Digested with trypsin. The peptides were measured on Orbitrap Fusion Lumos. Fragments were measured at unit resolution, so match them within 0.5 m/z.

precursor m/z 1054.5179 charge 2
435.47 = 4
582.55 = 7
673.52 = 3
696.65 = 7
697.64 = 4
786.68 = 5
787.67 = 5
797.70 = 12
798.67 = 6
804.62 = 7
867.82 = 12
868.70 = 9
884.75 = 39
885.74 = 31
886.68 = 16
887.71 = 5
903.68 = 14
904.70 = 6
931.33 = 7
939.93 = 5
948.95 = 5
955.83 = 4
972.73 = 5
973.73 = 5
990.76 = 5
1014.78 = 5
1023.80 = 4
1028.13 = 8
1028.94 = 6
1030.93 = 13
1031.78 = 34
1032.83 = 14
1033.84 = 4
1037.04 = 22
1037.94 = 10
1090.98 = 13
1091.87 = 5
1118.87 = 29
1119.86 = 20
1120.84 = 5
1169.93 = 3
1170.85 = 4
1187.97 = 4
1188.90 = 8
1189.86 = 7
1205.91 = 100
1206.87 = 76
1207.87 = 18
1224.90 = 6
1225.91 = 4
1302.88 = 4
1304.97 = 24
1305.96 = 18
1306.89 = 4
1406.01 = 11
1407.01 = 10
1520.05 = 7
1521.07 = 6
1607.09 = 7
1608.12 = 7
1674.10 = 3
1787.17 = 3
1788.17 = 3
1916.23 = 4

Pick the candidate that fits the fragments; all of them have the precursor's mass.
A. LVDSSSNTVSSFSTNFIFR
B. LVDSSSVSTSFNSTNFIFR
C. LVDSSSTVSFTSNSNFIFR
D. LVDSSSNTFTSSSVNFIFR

Candidate A. Count the b and y ions that match: 18 for A, 10 for B, 8 for C and 10 for D.

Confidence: 99%
Fragment matches: 435.47: y_3 | 582.55: y_4 | 696.65: y_5 | 697.64: y_5 isotope | 786.68: b_8-18 | 797.70: y_6 | 798.67: y_6 isotope | 804.62: b_8 | 867.82: y_7-17 | 884.75: y_7 | 903.68: b_9 | 904.70: b_9 isotope | 972.73: b_10-18 | 973.73: b_10-17 | 990.76: b_10 | 1014.78: y_8-17 | 1031.78: y_8 | 1032.83: y_8 isotope | 1118.87: y_9 | 1119.86: y_9 isotope | 1187.97: y_10-18 | 1188.90: y_10-17 | 1189.86: y_10-17 isotope | 1205.91: y_10 | 1206.87: y_10 isotope | 1224.90: b_12 | 1225.91: b_12 isotope | 1304.97: y_11 | 1305.96: y_11 isotope | 1406.01: y_12 | 1407.01: y_12 isotope | 1520.05: y_13 | 1521.07: y_13 isotope | 1607.09: y_14 | 1608.12: y_14 isotope | 1674.10: b_16 | 1787.17: b_17 | 1788.17: b_17 isotope | 1916.23: b_18-18